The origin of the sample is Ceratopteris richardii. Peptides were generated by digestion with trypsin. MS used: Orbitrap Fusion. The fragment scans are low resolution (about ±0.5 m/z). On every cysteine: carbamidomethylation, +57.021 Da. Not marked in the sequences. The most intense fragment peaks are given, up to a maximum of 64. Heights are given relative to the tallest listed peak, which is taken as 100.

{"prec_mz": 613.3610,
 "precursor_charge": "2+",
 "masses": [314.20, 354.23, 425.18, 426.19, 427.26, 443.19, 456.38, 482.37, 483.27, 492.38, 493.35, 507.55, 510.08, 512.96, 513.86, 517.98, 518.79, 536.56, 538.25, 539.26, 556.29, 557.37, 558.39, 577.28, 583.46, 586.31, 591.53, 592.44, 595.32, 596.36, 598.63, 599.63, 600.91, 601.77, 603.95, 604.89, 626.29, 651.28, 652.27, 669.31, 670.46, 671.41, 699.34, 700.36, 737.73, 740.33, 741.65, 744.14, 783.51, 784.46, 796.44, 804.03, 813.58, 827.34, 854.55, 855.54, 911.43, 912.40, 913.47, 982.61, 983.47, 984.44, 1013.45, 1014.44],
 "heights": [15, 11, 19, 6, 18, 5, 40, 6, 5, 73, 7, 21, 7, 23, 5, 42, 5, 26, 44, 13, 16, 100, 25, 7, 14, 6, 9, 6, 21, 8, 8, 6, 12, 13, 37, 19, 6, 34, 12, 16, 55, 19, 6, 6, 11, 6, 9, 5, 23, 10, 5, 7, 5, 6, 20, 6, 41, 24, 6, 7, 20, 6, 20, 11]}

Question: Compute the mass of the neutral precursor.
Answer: 1224.707 Da = 2 × (m/z − 1.00728).

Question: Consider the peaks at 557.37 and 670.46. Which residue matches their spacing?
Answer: The observed gap, 113.09, agrees with the residue mass of leucine or isoleucine (L/I), 113.08.

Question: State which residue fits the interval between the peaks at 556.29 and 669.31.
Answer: The distance between the peaks is 113.02, which fits the residue mass of leucine or isoleucine (L/I), 113.08.

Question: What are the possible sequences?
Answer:
1) ENQALIPSLLK (99%)

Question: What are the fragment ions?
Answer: 354.23: b3-H2O | 425.18: b4-H2O | 443.19: b4 | 538.25: b5-H2O | 556.29: b5 | 557.37: y5 | 558.39: y5 isotope | 603.95: prec-H2O++ | 651.28: b6-H2O | 652.27: b6-H2O isotope | 669.31: b6 | 670.46: y6 | 671.41: y6 isotope | 783.51: y7 | 784.46: y7 isotope | 854.55: y8 | 855.54: y8 isotope | 982.61: y9

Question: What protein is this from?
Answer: Plant heme peroxidase family profile domain-containing protein (KP509_09G055900, A0A8T2U0F1), residues 117 to 127.